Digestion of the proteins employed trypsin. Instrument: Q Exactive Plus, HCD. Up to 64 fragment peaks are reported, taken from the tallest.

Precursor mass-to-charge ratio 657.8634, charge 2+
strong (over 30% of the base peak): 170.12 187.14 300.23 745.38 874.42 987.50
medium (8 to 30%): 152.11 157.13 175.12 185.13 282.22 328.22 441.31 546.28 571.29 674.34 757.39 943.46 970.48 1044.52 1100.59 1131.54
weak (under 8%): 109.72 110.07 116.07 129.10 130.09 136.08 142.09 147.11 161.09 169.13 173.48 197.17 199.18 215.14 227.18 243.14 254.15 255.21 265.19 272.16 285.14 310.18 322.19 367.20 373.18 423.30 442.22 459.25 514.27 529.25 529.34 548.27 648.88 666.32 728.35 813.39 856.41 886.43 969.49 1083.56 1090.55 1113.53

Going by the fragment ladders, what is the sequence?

Given a precursor m/z of 657.8634 and a charge of 2+, the neutral mass equals 1313.712 Da.

Reading from the C-terminal end, the y series starts at water plus a proton (19.018):
y1 175.12: +156.10 = R
y2 322.19: +147.07 = F
y3 459.25: +137.06 = H
y4 546.28: +87.03 = S
y5 674.34: +128.06 = Q
y6 745.38: +71.04 = A
y7 874.42: +129.04 = E
y8 987.50: +113.08 = L/I
y9 1100.59: +113.09 = L/I
From the final y ion to the full peptide (MH+): 214.13 = a gap that could be L/I + T

b series, reading in from the N-terminus, initial value a proton (1.007):
b? 328.22: +327.21 = a gap, not read here
b? 441.31: +113.09 = L/I

Sequence with mass gaps: <gap 214.13>LLEAQSHFR. Mass does not tell L from I, so L stands for either.

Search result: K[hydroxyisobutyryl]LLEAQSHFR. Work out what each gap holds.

- K[hydroxyisobutyryl]: calculated 214.132, observed 214.13
The peptide's calculated mass is 1313.709 Da.

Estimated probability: 0.90
Matched peaks: 175.12 y1; 322.19 y2; 459.25 y3; 546.28 y4; 674.34 y5; 745.38 y6; 874.42 y7; 987.50 y8; 1100.59 y9; 328.22 b2; 441.31 b3; 442.22 y3-NH3; 529.25 y4-NH3; 728.35 y6-NH3; 856.41 y7-H2O; 969.49 y8-H2O; 970.48 y8-NH3; 1083.56 y9-NH3; 423.30 b3-H2O; 187.14 a1; 300.23 a2; 199.18 int LL-CO; 215.14 int LE-CO; 227.18 int LL; 243.14 int LE; 285.14 int HF; 110.07 imm H